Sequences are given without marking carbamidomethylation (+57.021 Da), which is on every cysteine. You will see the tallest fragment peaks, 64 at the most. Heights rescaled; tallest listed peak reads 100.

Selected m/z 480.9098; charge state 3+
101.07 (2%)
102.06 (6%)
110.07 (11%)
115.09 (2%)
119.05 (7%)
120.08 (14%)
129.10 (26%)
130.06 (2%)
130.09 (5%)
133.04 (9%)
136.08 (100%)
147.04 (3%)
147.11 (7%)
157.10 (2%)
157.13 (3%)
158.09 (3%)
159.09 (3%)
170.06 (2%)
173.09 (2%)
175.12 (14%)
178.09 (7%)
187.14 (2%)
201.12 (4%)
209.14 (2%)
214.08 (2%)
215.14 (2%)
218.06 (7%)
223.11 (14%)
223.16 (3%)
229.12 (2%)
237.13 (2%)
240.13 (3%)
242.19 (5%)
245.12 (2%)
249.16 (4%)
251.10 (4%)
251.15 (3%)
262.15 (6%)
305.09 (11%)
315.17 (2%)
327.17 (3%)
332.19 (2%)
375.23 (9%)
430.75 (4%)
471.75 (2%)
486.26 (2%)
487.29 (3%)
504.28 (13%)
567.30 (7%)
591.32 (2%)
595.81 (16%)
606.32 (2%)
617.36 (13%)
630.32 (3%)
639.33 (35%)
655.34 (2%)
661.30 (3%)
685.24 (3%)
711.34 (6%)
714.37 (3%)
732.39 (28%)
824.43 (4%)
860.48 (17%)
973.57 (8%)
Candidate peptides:
#1 YSGCLKDIEISR (99%)
Modifications: only the fixed ones | Calculated mass: 1439.7079 Da | Error: -0.2 ppm | Share of listed intensity explained: 69% | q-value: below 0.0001 | Protein match: Laminin subunit alpha-2 (Lama2, Q60675) | Location: 2488-2499 | Taxon: Mus musculus | Neutral mass: 1439.708 Da
Fragment matches:
101.07 (2%) <unassigned>
102.06 (6%) <imm. E>
110.07 (11%) <unassigned>
115.09 (2%) <unassigned>
119.05 (7%) <unassigned>
120.08 (14%) <unassigned>
129.10 (26%) <unassigned>
130.06 (2%) <unassigned>
130.09 (5%) <unassigned>
133.04 (9%) <imm. C(cam)>
136.08 (100%) <imm. Y>
147.04 (3%) <unassigned>
147.11 (7%) <unassigned>
157.10 (2%) <unassigned>
157.13 (3%) <unassigned>
158.09 (3%) <y1-NH3>
159.09 (3%) <unassigned>
170.06 (2%) <unassigned>
173.09 (2%) <unassigned>
175.12 (14%) <y1>
178.09 (7%) <unassigned>
187.14 (2%) <unassigned>
201.12 (4%) <internal IS>
209.14 (2%) <unassigned>
214.08 (2%) <unassigned>
215.14 (2%) <unassigned>
218.06 (7%) <internal GC>
223.11 (14%) <a2>
223.16 (3%) <unassigned>
229.12 (2%) <internal DI>
237.13 (2%) <unassigned>
240.13 (3%) <unassigned>
242.19 (5%) <internal LK>
245.12 (2%) <y2-NH3>
249.16 (4%) <unassigned>
251.10 (4%) <b2>
251.15 (3%) <unassigned>
262.15 (6%) <y2>
305.09 (11%) <internal SGC>
315.17 (2%) <unassigned>
327.17 (3%) <unassigned>
332.19 (2%) <unassigned>
375.23 (9%) <y3>
430.75 (4%) <y7++>
471.75 (2%) <unassigned>
486.26 (2%) <y4-H2O>
487.29 (3%) <y8++>
504.28 (13%) <y4>
567.30 (7%) <y9++>
591.32 (2%) <unassigned>
595.81 (16%) <y10++>
606.32 (2%) <unassigned>
617.36 (13%) <y5>
630.32 (3%) <y11-H2O++>
639.33 (35%) <y11++>
655.34 (2%) <unassigned>
661.30 (3%) <unassigned>
685.24 (3%) <unassigned>
711.34 (6%) <unassigned>
714.37 (3%) <unassigned>
732.39 (28%) <y6>
824.43 (4%) <unassigned>
860.48 (17%) <y7>
973.57 (8%) <y8>

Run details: Sample from Mus musculus. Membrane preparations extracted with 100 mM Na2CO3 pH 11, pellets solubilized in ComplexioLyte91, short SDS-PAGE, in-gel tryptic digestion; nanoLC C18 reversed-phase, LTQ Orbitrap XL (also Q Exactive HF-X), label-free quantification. Conditions of this sample: genotype: wild type; material: skeletal muscle; extract: integral membrane fraction (carbonate-extracted); time: adult. The proteins had been digested by trypsin.